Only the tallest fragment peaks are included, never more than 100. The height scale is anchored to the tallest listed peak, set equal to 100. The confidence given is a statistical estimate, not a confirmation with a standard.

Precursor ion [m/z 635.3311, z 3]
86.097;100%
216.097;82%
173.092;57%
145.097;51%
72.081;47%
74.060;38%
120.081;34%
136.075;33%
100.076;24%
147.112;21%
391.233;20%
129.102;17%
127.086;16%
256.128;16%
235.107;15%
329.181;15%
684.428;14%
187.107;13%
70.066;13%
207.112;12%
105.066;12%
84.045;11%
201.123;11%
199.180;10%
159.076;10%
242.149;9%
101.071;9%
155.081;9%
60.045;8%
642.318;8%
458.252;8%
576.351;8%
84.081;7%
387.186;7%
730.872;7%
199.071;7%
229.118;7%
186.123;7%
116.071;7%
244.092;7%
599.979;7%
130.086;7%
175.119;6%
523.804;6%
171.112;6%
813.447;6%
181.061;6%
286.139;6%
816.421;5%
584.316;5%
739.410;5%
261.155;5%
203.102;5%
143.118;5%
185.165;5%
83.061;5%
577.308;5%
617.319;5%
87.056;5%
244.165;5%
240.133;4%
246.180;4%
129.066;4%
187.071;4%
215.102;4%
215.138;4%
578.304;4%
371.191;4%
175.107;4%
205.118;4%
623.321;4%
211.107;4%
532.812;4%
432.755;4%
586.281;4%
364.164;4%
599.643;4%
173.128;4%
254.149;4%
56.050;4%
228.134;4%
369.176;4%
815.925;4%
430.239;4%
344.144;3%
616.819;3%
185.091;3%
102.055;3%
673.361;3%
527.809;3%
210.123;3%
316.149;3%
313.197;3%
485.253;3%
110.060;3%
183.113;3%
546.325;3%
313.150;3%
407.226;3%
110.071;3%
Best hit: ATTGLDLTYTQYGKPFK (99%)
Modified residues: none | Formula: C88H134N20O27 | Monoisotopic mass: 1902.9727 Da | Precursor error: -0.7 ppm | Explained intensity: 53% | Cleavages seen: 9 of 16 | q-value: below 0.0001 | Taxon: Cryptococcus neoformans | Neutral mass: 1902.971 Da
Peak assignments: 86.097 -> imm. L/I; 173.092 -> b2; 145.097 -> a2; 74.060 -> y1++; 120.081 -> imm. F; 136.075 -> imm. Y; 147.112 -> y1; 391.233 -> y3; 129.102 -> y1-H2O; 256.128 -> b3-H2O; 70.066 -> imm. P; 84.045 -> imm. Q-NH3; 201.123 -> internal-LD-CO; 159.076 -> internal-TG; 101.071 -> imm. Q; 155.081 -> b2-H2O; 576.351 -> y5; 84.081 -> imm. K-NH3; 387.186 -> internal-TGLD; 730.872 -> y12++; 229.118 -> internal-LD; 186.123 -> internal-GK; 130.086 -> y1-NH3; 171.112 -> internal-GL; 286.139 -> internal-GLD; 816.421 -> y14++ isotope; 739.410 -> y6; 203.102 -> internal-TT; 143.118 -> internal-GL-CO; 617.319 -> y10++ isotope; 215.138 -> internal-LT; 175.107 -> internal-TT-CO; 815.925 -> y14++; 616.819 -> y10++; 185.091 -> internal-TT-H2O; 673.361 -> y11++; 313.150 -> b4-H2O

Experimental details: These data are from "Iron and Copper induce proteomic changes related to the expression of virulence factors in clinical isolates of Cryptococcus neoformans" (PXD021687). This one is from Cryptococcus neoformans VNI. Cells were broken by bead beating in lysis buffer and the cytoplasmic extract was cleaned on a concentrator gel. Proteins were reduced, alkylated and digested in-gel with trypsin. Label-free nanoLC-MS/MS was run on an EASY-nLC1000 with a Q Exactive HF. Protease: trypsin. For these measurements the instrument was Q Exactive HF.